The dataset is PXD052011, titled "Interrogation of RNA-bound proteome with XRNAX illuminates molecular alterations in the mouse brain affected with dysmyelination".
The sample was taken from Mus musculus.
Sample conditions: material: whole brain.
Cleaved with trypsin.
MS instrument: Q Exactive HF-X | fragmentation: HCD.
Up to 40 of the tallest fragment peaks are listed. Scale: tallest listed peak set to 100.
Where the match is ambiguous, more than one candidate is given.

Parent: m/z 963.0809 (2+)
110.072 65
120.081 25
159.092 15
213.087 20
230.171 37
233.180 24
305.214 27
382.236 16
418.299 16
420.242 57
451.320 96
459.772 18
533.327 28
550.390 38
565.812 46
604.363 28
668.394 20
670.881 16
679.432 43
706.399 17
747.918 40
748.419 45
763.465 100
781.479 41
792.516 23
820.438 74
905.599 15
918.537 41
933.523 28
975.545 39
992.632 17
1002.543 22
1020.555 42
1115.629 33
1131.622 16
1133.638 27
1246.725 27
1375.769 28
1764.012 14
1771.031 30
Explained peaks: 451.32 = y1 +K(tmtpro); 550.39 = y2 +V; 679.43 = y3 +E; 792.52 = y4 +I; 905.60 = y5 +L; 992.63 = y6 +S; 420.24 = b1 +(tmtpro)-D; 533.33 = b2 +L; 604.36 = b3 +A; 820.44 = b5 +TD; 933.52 = b6 +L; 1020.56 = b7 +S; 1133.64 = b8 +L; 1246.73 = b9 +I; 1375.77 = b10 +E; 1002.54 = b7-H2O; 1115.63 = b8-H2O; 305.21 = tag ion
Matches:
- (tmtpro)-DLATDLSLIEVK(tmtpro) [0.99]
Theoretical neutral mass: 1924.1378 Da
Error: +4.9 ppm
Intensity explained: 48%
Bond coverage: 10 of 11
Taxon: Mus musculus
Neutral mass: 1924.147 Da